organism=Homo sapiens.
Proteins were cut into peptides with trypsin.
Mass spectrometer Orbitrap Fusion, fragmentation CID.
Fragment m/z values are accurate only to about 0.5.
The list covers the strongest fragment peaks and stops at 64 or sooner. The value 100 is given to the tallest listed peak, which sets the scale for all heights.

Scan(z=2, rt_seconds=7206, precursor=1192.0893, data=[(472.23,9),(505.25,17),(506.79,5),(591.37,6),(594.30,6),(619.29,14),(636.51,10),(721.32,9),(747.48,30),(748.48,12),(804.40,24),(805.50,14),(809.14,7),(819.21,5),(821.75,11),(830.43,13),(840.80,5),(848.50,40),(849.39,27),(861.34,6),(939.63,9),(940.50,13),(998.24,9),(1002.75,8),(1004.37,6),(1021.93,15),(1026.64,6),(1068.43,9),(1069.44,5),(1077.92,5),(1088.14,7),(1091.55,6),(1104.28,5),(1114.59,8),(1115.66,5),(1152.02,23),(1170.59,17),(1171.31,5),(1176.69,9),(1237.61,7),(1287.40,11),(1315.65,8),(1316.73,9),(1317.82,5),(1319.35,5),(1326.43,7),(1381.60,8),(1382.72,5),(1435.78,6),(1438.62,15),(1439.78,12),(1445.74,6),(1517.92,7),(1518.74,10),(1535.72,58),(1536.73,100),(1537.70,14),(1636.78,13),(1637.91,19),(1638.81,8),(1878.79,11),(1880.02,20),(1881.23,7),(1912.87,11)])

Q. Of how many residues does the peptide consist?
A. Number of residues: 17.

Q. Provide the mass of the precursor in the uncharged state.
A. That works out to 2382.164 Da: (m/z − 1.00728) × 2.

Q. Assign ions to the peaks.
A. 505.25 = y2 +EK[TMT6plex] | 721.32 = y4 +TD | 939.63 = y6 +SM | 1068.43 = y7 +E | 1381.60 = y10 +PSE | 1438.62 = y11 +G | 1535.72 = y12 +P | 1636.78 = y13 +T | 819.21 = y13(2+) | 472.23 = b2 +[TMT6plex]-EL | 619.29 = b3 +F | 747.48 = b4 +Q | 848.50 = b5 +T | 1002.75 = b7 +PG | 1315.65 = b10 +PSE | 1878.79 = b15 | 1518.74 = y12-17 | 830.43 = b5-18 | 591.37 = a3 | 748.48 = b4 M+1 | 849.39 = b5 M+1 | 1069.44 = y7 M+1 | 1382.72 = y10 M+1 | 1439.78 = y11 M+1

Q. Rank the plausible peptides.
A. [TMT6plex]-ELFQTPGPSEESMTDEK[TMT6plex] - 99%

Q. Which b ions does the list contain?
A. b2, b3, b4, b5, b7, b10 and b15.

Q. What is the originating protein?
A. Proliferation marker protein Ki-67 (MKI67, P46013), residues 1107 to 1123.

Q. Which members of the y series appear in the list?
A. y2, y4, y6, y7, y10, y11, y12 and y13.